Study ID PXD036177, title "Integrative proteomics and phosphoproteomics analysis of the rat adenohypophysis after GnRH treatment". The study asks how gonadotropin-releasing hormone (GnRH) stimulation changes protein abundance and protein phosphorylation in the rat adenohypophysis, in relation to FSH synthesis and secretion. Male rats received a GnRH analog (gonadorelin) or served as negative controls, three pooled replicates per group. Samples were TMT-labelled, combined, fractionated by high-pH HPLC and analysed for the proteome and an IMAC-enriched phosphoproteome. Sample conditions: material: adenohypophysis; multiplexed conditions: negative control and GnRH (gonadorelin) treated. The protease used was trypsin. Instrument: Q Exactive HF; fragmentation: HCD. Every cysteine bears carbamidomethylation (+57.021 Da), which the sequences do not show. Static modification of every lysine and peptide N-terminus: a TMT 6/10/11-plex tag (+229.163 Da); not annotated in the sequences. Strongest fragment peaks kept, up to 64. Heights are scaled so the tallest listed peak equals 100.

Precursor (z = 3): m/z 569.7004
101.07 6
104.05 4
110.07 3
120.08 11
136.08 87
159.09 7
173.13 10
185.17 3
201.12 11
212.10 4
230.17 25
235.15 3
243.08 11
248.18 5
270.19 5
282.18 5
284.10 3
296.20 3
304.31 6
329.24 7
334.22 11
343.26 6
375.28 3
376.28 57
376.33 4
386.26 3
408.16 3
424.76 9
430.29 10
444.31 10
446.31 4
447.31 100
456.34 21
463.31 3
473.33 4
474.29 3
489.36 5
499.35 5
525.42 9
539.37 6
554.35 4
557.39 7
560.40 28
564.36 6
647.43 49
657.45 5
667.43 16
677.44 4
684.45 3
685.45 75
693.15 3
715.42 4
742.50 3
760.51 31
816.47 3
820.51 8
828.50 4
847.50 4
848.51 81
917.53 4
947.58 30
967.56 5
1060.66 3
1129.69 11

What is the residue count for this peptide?
11 residues in total.

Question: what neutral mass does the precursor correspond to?
From (m/z − 1.00728) × 3 we get 1706.079 Da.

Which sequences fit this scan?
LLTQYVLSLAK, 0.99

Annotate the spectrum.
imm(Q) 101.07
imm(Y) 136.08
internal LS-CO 173.13
internal LS 201.12
tag ion 230.17
b1 343.26
y1 376.28
y6++ 430.29
y2 447.31
b2 456.34
b3-H2O 539.37
b3 557.39
y3 560.40
y4 647.43
b4-H2O 667.43
b4 685.45
y5-H2O 742.50
y5 760.51
a5 820.51
b5 848.51
b6 947.58
b7 1060.66
b8-H2O 1129.69

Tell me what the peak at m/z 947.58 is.
m/z 947.58 is due to b6, that is, the first 6 residues (LLTQYV), charge 1+.